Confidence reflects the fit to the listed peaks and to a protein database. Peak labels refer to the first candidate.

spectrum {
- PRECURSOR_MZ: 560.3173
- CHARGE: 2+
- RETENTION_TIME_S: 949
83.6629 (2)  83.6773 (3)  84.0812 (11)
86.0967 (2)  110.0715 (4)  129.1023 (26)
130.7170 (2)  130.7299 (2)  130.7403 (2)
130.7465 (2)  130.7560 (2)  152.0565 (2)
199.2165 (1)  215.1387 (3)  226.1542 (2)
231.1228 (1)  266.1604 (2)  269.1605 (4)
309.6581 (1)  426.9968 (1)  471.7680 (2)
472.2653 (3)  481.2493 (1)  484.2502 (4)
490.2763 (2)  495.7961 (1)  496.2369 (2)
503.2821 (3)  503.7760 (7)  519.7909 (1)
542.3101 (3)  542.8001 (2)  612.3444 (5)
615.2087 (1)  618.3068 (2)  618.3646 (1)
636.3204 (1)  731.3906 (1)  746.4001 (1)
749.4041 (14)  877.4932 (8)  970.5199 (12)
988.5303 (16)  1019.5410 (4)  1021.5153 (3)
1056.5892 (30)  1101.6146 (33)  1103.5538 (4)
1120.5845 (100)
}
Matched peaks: y2 at 269.1605, y4 at 484.2502, y5 at 612.3444, y6 at 749.4041, y7 at 877.4932, y8^2 at 495.7961, b8 at 988.5303, y6-H2O at 731.3906, b4-H2O at 490.2763, b5-H2O at 618.3646, b8-H2O at 970.5199, a2 at 215.1387, internal-HKSQ at 481.2493, immonium K-NH3 at 84.0812, immonium L/I at 86.0967, immonium H at 110.0715
Interpretation: ELKHKSQHL 99%
Elemental formula: C49H82N16O14 | Monoisotopic mass: 1118.6196 Da | Explained intensity: 26% | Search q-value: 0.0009 | Protein: Glucocorticoid modulatory element-binding protein 2 (GMEB2, Q9UKD1) | Taxon: Homo sapiens

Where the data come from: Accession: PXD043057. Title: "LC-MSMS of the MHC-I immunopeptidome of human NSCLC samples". The sample analysed here came from Homo sapiens. Recorded for this sample: material: lung tumor tissue; clinical group: non-small cell lung carcinoma; extract: MHC class I immunoprecipitation (W6/32), eluted peptides. No digest: the peptides were measured without adding a protease. Recorded on orbitrap.